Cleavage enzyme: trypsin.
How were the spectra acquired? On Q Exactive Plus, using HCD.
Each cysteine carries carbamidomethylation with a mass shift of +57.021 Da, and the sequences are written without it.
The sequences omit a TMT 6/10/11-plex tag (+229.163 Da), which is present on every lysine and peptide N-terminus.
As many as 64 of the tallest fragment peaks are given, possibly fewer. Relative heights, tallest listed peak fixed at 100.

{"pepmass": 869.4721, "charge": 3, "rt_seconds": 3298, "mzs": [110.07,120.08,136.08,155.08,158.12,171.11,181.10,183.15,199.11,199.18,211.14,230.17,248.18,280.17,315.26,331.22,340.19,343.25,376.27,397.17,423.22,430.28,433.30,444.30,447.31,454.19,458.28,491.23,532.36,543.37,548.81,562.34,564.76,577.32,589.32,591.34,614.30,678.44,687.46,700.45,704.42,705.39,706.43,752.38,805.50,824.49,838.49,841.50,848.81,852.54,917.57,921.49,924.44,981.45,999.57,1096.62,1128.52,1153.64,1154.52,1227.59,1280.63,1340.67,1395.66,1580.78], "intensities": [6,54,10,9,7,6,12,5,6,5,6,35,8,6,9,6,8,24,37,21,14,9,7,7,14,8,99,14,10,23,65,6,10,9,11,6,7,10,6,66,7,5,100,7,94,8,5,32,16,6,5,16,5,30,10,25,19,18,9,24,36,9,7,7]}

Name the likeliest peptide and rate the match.
EVMYNDFVIIGPPSDPAGVK 0.99

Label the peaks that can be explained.
Imm-F	120.08
Imm-Y	136.08
int. GP	155.08
int. IG	171.11
cleaved tag	230.17
a1	331.22
y1	376.27
int. PPSD	397.17
a2	430.28
b2	458.28
y3	532.36
y9 2+	548.81
y10 2+	577.32
b3	589.32
y5	700.45
b4	752.38
b6	981.45
y8	999.57
y9	1096.62
b7	1128.52
y10	1153.64
b8	1227.59
b9	1340.67

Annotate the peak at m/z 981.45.
m/z 981.45 is assigned as b6, that is, the first 6 residues (EVMYND), charge 1+.

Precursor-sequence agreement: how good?
A theoretical m/z of 869.4695 puts the error at +3.0 ppm.

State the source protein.
Tungsten ABC transporter substrate-binding protein (DQK91_04890, A0A6P1ZKL6), residues 101 to 120.

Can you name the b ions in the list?
b2, b3, b4, b6, b7, b8 and b9.